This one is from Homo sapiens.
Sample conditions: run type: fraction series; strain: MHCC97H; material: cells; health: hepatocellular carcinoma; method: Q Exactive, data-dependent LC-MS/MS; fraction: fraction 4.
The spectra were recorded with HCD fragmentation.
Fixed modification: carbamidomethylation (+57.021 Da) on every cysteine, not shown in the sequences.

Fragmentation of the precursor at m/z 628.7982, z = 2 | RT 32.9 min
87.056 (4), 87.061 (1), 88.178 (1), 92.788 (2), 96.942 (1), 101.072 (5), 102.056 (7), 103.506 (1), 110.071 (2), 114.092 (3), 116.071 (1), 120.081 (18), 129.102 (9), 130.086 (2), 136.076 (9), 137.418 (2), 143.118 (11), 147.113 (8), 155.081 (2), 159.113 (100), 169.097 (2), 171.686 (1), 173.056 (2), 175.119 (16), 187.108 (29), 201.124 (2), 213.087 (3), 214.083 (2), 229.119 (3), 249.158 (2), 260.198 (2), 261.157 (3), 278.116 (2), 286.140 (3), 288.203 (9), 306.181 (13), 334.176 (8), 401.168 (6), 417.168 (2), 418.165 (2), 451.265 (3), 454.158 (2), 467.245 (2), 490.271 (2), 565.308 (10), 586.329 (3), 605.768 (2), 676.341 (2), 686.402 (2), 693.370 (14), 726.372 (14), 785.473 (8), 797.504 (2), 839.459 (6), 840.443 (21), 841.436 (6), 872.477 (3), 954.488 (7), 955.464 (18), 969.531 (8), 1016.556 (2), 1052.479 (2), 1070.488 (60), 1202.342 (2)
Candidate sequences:
* SVDDFQNYLR	99%
Explained intensity: 64%; Bond coverage: 8 of 9; From protein: Ras and Rab interactor 2 (RIN2, Q8WYP3); Protein positions: 783-792; Precursor neutral mass: 1255.582 Da
Matched peaks: 159.11 (a2); 1070.49 (y8); 187.11 (b2); 840.44 (y6); 955.46 (y7); 120.08 (imm(F)); 175.12 (y1); 693.37 (y5); 565.31 (y4); 136.08 (imm(Y)); 288.20 (y2); 101.07 (imm(Q)); 87.06 (imm(N)); 451.27 (y3); 1052.48 (y8-H2O); 676.34 (y5-NH3); 417.17 (b4); 169.10 (b2-H2O)